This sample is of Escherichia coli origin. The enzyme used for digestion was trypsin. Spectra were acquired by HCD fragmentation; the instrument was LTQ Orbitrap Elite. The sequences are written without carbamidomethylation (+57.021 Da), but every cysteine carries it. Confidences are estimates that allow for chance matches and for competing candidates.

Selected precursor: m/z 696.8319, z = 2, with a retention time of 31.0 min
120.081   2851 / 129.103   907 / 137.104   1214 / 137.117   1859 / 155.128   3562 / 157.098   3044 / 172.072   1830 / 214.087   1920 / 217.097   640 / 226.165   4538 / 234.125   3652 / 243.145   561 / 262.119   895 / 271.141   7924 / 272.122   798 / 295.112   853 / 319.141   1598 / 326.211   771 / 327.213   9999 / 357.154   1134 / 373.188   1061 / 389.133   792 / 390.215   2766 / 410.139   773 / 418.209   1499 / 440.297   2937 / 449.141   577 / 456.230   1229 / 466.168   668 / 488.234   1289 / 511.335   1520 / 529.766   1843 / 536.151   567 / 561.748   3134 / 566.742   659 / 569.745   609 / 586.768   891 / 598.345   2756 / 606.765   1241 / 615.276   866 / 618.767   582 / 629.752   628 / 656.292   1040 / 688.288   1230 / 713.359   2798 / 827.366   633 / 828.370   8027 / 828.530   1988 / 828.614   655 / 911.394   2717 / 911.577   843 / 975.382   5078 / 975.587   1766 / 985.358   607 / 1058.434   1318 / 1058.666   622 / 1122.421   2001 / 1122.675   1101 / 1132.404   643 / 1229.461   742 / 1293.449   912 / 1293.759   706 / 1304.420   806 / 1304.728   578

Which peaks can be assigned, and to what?
327.213 -> y3+ | 271.141 -> b3+ | 226.165 -> y2+ | 234.125 -> NF-CO internal | 155.128 -> y1+ | 157.098 -> b2+ | 440.297 -> y4+ | 120.081 -> F immonium | 390.215 -> a4+ | 137.117 -> y1-H2O+ | 172.072 -> GN internal | 319.141 -> GNF internal | 511.335 -> y5+ | 418.209 -> b4+ | 488.234 -> y9++ | 456.230 -> y9-CH4SO++ | 129.103 -> a2+ | 262.119 -> NF internal | 295.112 -> FM(ox) internal | 389.133 -> DDSA internal | 410.139 -> FM(ox)D internal | 243.145 -> a3+

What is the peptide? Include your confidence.
* VGNFM(ox)DDSAITAK(+8) | very high, 99%

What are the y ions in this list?
y1, y2, y3, y4, y5 and y9.

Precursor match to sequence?
+0.7 ppm, based on a calculated m/z of 696.8314.